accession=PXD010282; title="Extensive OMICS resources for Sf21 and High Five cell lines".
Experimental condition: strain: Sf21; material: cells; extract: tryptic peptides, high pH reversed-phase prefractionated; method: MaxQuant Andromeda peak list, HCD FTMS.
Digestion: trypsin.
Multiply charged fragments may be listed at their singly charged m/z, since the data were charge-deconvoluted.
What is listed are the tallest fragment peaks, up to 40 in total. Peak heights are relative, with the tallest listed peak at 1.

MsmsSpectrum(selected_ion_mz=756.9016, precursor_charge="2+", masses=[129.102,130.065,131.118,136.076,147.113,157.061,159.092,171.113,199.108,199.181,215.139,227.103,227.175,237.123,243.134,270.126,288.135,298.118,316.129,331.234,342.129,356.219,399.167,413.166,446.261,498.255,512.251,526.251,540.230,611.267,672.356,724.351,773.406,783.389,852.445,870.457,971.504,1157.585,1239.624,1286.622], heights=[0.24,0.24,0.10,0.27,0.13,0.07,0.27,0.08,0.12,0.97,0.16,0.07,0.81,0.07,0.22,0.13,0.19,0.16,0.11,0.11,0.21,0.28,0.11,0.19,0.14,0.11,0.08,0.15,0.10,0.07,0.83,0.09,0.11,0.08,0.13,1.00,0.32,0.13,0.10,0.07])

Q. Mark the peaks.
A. 870.457 y8+; 199.181 a2+; 672.356 y6+; 227.175 b2+; 971.504 y9+; 356.219 b3+; 159.092 W immonium; 129.102 y1-H2O+; 243.134 internal LE; 342.129 internal PED; 413.166 internal PEDA; 288.135 internal WT; 298.118 internal EW-H2O; 215.139 internal LE-CO; 526.251 internal PEDAL; 446.261 y4+; 1157.585 y10+; 852.445 y8-H2O+; 147.113 y1+; 270.126 internal WT-H2O; 199.108 internal TP; 331.234 y3+; 316.129 internal EW; 773.406 y7+; 540.230 internal PTPED; 171.113 internal TP-CO; 1286.622 y11+; 611.267 internal PTPEDA; 227.103 internal PE

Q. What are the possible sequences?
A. ILEWTPTPEDALK (prob. 0.99)

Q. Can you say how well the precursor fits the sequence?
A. m/z calculated: 756.9009. Resulting error: +1.0 ppm.

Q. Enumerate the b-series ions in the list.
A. b2 and b3.